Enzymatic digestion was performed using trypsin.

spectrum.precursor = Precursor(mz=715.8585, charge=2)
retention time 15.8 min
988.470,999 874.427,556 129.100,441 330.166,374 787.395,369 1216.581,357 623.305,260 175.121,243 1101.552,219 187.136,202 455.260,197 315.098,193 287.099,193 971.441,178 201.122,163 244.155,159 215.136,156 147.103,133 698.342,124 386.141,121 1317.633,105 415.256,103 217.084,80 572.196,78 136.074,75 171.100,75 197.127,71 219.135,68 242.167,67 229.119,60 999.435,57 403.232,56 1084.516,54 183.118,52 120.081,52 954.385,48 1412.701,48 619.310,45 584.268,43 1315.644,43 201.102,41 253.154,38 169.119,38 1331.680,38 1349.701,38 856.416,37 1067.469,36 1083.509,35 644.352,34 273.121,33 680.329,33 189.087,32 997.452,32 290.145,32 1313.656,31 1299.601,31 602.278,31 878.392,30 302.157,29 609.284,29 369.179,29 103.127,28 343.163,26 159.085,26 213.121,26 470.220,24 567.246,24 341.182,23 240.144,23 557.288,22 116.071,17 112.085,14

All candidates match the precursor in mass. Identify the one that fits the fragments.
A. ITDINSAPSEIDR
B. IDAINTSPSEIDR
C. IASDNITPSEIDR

A
Per candidate, the matched b and y ions number 13 for A, 6 for B and 5 for C.

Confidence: near certain
Peak identities:
mz,ion
175.121,y_1
290.145,y_2
403.232,y_3
619.310,y_5
787.395,y_7
874.427,y_8
988.470,y_9
1101.552,y_10
1216.581,y_11
1317.633,y_12
215.136,b_2
330.166,b_3
557.288,b_5
273.121,y_2-NH3
602.278,y_5-NH3
856.416,y_8-H2O
971.441,y_9-NH3
1084.516,y_10-NH3
1299.601,y_12-H2O
197.127,b_2-H2O
698.342,b_7-NH3
201.122,internal-DI-CO
229.119,internal-DI
343.163,internal-DIN